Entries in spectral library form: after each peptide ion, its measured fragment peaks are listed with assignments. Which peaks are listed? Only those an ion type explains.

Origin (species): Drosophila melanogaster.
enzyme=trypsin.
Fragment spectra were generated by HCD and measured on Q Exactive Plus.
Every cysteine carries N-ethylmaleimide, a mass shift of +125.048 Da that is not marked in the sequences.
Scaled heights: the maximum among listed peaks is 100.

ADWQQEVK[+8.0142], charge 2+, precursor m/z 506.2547
• m/z 159.092; rel_int 100; assignment imm W
• m/z 155.127; rel_int 60; assignment y1+
• m/z 825.435; rel_int 48; assignment y6+
• m/z 187.072; rel_int 43; assignment b2+
• m/z 159.077; rel_int 40; assignment a2+
• m/z 639.356; rel_int 39; assignment y5+
• m/z 413.221; rel_int 36; assignment y6++
• m/z 511.297; rel_int 34; assignment y4+
• m/z 404.708; rel_int 32; assignment y6-NH3++
• m/z 137.117; rel_int 30; assignment y1-H2O+
• m/z 72.082; rel_int 29; assignment imm V
• m/z 622.329; rel_int 27; assignment y5-NH3+
• m/z 254.196; rel_int 26; assignment y2+
• m/z 84.045; rel_int 18; assignment imm E-H2O
• m/z 101.072; rel_int 14; assignment imm Q
• m/z 494.269; rel_int 14; assignment y4-NH3+
• m/z 940.461; rel_int 12; assignment y7+
• m/z 102.056; rel_int 12; assignment imm E
• m/z 315.145; rel_int 10; assignment WQ internal
• m/z 274.119; rel_int 10; assignment DW-CO internal
• m/z 355.141; rel_int 10; assignment b3-H2O+
• m/z 383.239; rel_int 9; assignment y3+
• m/z 621.345; rel_int 9; assignment y5-H2O+
• m/z 365.227; rel_int 9; assignment y3-H2O+
• m/z 88.040; rel_int 8; assignment imm D
• m/z 302.115; rel_int 8; assignment DW internal
• m/z 493.287; rel_int 8; assignment y4-H2O+
Est. probability: 0.99

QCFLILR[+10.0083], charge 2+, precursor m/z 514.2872
• m/z 505.280; rel_int 100; assignment precursor-H2O++
• m/z 86.097; rel_int 61; assignment imm L/I
• m/z 120.081; rel_int 54; assignment imm F
• m/z 411.296; rel_int 41; assignment y3+
• m/z 298.211; rel_int 34; assignment y2+
• m/z 671.448; rel_int 33; assignment y5+
• m/z 524.380; rel_int 25; assignment y4+
• m/z 185.127; rel_int 23; assignment y1+
• m/z 487.165; rel_int 15; assignment b3-NH3+
• m/z 101.071; rel_int 14; assignment a1+
• m/z 340.096; rel_int 10; assignment b2-NH3+
• m/z 84.045; rel_int 10; assignment imm Q-NH3
• m/z 899.505; rel_int 6; assignment y6+
• m/z 233.165; rel_int 6; assignment FL-CO internal
• m/z 339.112; rel_int 5; assignment b2-H2O+
• m/z 329.128; rel_int 5; assignment a2+
• m/z 357.123; rel_int 4; assignment b2+
• m/z 261.160; rel_int 3; assignment FL internal
• m/z 199.181; rel_int 3; assignment LI-CO internal
• m/z 600.247; rel_int 3; assignment b4-NH3+
• m/z 227.175; rel_int 2; assignment LI internal
• m/z 712.348; rel_int 2; assignment b5-H2O+
• m/z 336.228; rel_int 2; assignment y5++
• m/z 599.265; rel_int 2; assignment b4-H2O+
Est. probability: 0.99

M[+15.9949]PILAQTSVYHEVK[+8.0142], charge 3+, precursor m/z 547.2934
• m/z 136.076; rel_int 100; assignment imm Y
• m/z 137.117; rel_int 85; assignment y1-H2O+
• m/z 155.127; rel_int 70; assignment y1+
• m/z 683.361; rel_int 61; assignment y5+
• m/z 869.461; rel_int 45; assignment y7+
• m/z 526.294; rel_int 43; assignment precursor-CH4SO+++ M+1
• m/z 970.504; rel_int 41; assignment y8+
• m/z 520.297; rel_int 40; assignment y4+
• m/z 782.429; rel_int 39; assignment y6+
• m/z 525.959; rel_int 37; assignment precursor-CH4SO+++
• m/z 585.308; rel_int 34; assignment y10++
• m/z 254.196; rel_int 32; assignment y2+
• m/z 358.179; rel_int 31; assignment b3+
• m/z 471.264; rel_int 29; assignment b4+
• m/z 342.184; rel_int 26; assignment y5++
• m/z 245.096; rel_int 25; assignment b2+
• m/z 542.300; rel_int 23; assignment b5+
Est. probability: 0.99

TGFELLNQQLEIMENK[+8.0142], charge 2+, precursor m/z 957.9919
• m/z 1254.625; rel_int 100; assignment y10+
• m/z 529.254; rel_int 86; assignment y4+
• m/z 1367.709; rel_int 67; assignment y11+
• m/z 435.188; rel_int 55; assignment b4+
• m/z 548.272; rel_int 48; assignment b5+
• m/z 269.170; rel_int 43; assignment y2+
• m/z 771.381; rel_int 39; assignment y6+
• m/z 1140.581; rel_int 38; assignment y9+
• m/z 642.338; rel_int 36; assignment y5+
• m/z 884.464; rel_int 35; assignment y7+
• m/z 398.214; rel_int 31; assignment y3+
• m/z 1012.524; rel_int 29; assignment y8+
• m/z 306.145; rel_int 26; assignment b3+
• m/z 1480.797; rel_int 25; assignment y12+
• m/z 520.277; rel_int 23; assignment a5+
• m/z 661.358; rel_int 22; assignment b6+
• m/z 341.218; rel_int 19; assignment LLN internal
• m/z 380.202; rel_int 19; assignment y3-H2O+
• m/z 758.375; rel_int 16; assignment b7-NH3+
• m/z 390.203; rel_int 15; assignment FEL internal
• m/z 1273.639; rel_int 14; assignment b11+
• m/z 1237.597; rel_int 14; assignment y10-NH3+
• m/z 417.177; rel_int 14; assignment b4-H2O+
Est. probability: 0.99

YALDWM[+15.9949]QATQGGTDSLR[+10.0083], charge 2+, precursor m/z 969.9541
• m/z 715.362; rel_int 100; assignment y7+
• m/z 944.468; rel_int 93; assignment y9+
• m/z 1143.564; rel_int 81; assignment y11+
• m/z 1015.505; rel_int 76; assignment y10+
• m/z 235.108; rel_int 61; assignment b2+
• m/z 843.422; rel_int 47; assignment y8+
• m/z 185.127; rel_int 46; assignment y1+
• m/z 1290.597; rel_int 44; assignment y12+
• m/z 463.219; rel_int 32; assignment b4+
• m/z 136.076; rel_int 31; assignment imm Y
• m/z 1476.681; rel_int 29; assignment y13+
• m/z 1591.709; rel_int 28; assignment y14+
• m/z 385.242; rel_int 26; assignment y3+
• m/z 658.342; rel_int 26; assignment y6+
• m/z 961.446; rel_int 22; assignment precursor-H2O++ M+1
• m/z 207.113; rel_int 19; assignment a2+
• m/z 649.299; rel_int 19; assignment b5+
• m/z 738.843; rel_int 19; assignment y13++
• m/z 1226.601; rel_int 18; assignment y12-CH4SO+
• m/z 1126.540; rel_int 17; assignment y11-NH3+
• m/z 937.946; rel_int 17; assignment precursor-CH4SO++
• m/z 500.271; rel_int 15; assignment y4+
• m/z 960.938; rel_int 14; assignment precursor-H2O++
• m/z 348.192; rel_int 13; assignment b3+
• m/z 298.212; rel_int 13; assignment y2+
• m/z 621.303; rel_int 13; assignment a5+
• m/z 201.124; rel_int 12; assignment SL internal
• m/z 601.315; rel_int 12; assignment y5+
• m/z 995.422; rel_int 12; assignment b8+
• m/z 852.898; rel_int 12; assignment y15++
Est. probability: 0.99